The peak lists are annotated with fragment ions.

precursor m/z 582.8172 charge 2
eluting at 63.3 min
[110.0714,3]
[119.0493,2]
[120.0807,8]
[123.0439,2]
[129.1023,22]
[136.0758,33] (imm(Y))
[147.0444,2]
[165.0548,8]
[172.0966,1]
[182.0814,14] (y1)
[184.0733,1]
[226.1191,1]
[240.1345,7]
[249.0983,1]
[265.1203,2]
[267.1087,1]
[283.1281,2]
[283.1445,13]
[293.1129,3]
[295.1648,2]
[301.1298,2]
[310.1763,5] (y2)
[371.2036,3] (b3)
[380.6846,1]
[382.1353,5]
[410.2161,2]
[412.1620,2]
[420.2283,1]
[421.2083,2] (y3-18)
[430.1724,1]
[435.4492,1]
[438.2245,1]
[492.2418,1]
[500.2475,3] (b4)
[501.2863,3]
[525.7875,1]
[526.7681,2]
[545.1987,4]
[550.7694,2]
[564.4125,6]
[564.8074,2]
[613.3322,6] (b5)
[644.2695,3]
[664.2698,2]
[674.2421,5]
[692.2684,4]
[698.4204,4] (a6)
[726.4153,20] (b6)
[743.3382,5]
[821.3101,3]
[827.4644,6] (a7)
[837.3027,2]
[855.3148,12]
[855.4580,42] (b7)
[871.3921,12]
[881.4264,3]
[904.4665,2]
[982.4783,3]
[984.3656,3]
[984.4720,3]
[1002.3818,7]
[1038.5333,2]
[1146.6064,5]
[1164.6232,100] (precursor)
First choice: RVDELLEKY (prob. 0.99)
Mods: none
Chemical formula: C52H85N13O17
Calculated monoisotopic mass: 1163.6186 Da
Explained intensity: 54%
Bond coverage: 6 of 8
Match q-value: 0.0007
Taxon: Homo sapiens
Residues the ladder does not order: R1-D3

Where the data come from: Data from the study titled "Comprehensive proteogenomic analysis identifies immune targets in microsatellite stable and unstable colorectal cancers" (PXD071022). Source organism: Homo sapiens. Recorded for this sample: material: primary tumor tissue (colon); clinical group: colorectal adenocarcinoma; extract: HLA class I peptides (W6/32 immunoprecipitation). Digestion protocol: none (no protease). Acquired on Orbitrap Ascend.